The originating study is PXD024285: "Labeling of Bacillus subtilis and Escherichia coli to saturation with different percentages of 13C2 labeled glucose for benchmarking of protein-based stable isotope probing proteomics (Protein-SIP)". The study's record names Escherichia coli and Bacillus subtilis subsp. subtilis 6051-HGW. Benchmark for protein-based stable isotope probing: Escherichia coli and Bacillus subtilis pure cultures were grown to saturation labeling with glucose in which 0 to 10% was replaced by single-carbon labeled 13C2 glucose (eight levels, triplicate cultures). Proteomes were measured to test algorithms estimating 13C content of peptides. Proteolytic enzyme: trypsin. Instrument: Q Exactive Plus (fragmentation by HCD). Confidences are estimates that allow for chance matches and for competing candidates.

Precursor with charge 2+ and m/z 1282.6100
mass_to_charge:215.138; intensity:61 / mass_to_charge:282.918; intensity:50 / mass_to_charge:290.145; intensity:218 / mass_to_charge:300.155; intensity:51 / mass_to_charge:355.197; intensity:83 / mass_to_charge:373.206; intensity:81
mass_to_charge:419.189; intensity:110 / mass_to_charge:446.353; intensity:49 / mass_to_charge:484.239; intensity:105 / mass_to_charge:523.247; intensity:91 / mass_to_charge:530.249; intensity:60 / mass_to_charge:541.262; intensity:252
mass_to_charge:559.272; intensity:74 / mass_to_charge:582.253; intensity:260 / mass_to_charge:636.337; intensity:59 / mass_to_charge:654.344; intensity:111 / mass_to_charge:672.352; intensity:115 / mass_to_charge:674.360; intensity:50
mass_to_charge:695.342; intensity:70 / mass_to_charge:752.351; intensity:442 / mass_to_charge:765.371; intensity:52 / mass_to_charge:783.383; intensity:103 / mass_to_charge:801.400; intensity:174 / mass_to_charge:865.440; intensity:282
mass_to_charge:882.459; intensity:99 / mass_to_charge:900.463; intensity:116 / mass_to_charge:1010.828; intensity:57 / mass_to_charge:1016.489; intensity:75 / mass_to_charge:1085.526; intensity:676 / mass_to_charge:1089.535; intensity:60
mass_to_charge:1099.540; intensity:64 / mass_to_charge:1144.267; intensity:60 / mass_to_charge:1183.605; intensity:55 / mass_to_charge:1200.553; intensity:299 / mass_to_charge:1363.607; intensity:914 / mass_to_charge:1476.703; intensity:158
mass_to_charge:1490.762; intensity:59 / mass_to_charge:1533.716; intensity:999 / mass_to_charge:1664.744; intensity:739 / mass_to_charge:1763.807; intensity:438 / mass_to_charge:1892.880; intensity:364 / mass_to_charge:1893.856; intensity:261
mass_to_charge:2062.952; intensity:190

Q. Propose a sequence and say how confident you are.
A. SALTEGLEVMGIYDGYLGLYEDR
Confidence: 99%

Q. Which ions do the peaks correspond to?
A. 215.138 is internal-LT, 290.145 is y2, 300.155 is internal-EGL, 355.197 is b4-H2O, 373.206 is b4, 419.189 is y3, 484.239 is b5-H2O, 541.262 is b6-H2O, 559.272 is b6, 582.253 is y4, 654.344 is b7-H2O, 672.352 is b7, 695.342 is y5, 752.351 is y6, 783.383 is b8-H2O, 801.400 is b8, 865.440 is y7, 882.459 is b9-H2O, 900.463 is b9, 1085.526 is y9, 1183.605 is b12-H2O, 1200.553 is y10, 1363.607 is y11, 1476.703 is y12, 1533.716 is y13, 1664.744 is y14, 1763.807 is y15, 1892.880 is y16, 2062.952 is y18